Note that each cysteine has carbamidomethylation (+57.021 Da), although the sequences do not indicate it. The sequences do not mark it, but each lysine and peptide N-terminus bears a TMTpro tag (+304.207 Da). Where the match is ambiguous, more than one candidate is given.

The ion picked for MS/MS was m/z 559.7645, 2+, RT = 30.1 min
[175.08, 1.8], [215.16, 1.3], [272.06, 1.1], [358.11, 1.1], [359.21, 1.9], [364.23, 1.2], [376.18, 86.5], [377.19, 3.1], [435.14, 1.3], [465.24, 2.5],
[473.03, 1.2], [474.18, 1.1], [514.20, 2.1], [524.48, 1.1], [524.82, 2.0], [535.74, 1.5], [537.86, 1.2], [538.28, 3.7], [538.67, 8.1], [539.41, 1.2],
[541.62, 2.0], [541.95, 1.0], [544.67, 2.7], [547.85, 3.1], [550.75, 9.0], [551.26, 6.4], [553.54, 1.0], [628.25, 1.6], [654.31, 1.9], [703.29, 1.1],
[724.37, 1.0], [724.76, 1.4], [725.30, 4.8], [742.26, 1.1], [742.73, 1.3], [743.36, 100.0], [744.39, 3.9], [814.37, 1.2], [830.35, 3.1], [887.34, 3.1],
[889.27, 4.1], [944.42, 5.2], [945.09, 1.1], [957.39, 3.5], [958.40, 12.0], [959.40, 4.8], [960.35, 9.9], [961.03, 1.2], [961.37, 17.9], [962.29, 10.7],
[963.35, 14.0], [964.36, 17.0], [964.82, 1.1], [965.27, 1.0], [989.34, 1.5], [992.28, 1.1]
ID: CYDSGGR
Estimated confidence: secure
Calculated mass: 1117.5147 Da
Bonds covered: 5 of 6
Protein match: Secreted protein (KY5_1819c, A0A291Q5S1)
Residues: 284-290
Protein's organism: Streptomyces formicae
Residues the ladder does not order: Y2-D3
Ions assigned: 376.18 (y4), 377.19 (y4 13C), 465.24 (b1), 550.75 (prec-18^2), 725.30 (b3-18), 743.36 (b3), 744.39 (b3 13C), 830.35 (b4), 887.34 (b5), 944.42 (b6)

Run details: Organism: Streptomyces formicae. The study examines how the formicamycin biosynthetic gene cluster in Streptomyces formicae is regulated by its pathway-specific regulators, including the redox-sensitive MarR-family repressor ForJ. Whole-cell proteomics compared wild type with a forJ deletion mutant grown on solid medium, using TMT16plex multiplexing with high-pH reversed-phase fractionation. Conditions of this sample: material: whole-cell biomass; medium: SFM agar; time: 5 days growth. Digestion was done with trypsin. Spectra from Orbitrap Eclipse, fragmentation method CID. Fragments were measured at unit resolution, so match them within 0.5 m/z.